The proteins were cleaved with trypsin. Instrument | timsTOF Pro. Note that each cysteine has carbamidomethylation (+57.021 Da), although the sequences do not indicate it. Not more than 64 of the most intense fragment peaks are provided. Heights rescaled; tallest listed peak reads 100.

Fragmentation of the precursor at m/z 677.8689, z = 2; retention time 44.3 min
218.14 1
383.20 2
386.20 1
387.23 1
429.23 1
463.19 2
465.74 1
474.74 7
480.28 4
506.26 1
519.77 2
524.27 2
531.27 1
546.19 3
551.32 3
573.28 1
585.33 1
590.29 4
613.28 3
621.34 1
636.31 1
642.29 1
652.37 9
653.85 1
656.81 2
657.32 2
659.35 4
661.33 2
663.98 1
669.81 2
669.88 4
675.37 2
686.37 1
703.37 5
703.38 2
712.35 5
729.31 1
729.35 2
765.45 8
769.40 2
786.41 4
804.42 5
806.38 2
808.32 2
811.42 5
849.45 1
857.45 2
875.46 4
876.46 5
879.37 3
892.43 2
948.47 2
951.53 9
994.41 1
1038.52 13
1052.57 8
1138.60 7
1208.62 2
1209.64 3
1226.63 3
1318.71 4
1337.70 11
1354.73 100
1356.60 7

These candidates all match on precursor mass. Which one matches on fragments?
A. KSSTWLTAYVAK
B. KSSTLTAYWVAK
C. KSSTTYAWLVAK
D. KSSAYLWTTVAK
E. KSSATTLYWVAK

KSSTWLTAYVAK, choice A.

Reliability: 0.99
Fragment ions: 480.28 is y4, 551.32 is y5 +A, 652.37 is y6 +T, 765.45 is y7 +L, 951.53 is y8 +W, 1052.57 is y9 +T, 1226.63 is y11 +SS, 590.29 is b5, 703.38 is b6 +L, 804.42 is b7 +T, 875.46 is b8 +A, 1038.52 is b9 +Y, 519.77 is b9++, 1208.62 is b11 +VA, 386.20 is b4-H2O, 573.28 is b5-NH3, 786.41 is b7-H2O, 857.45 is b8-H2O, 429.23 is b8-H2O++, 1354.73 is precursor, 1209.64 is b11 M+1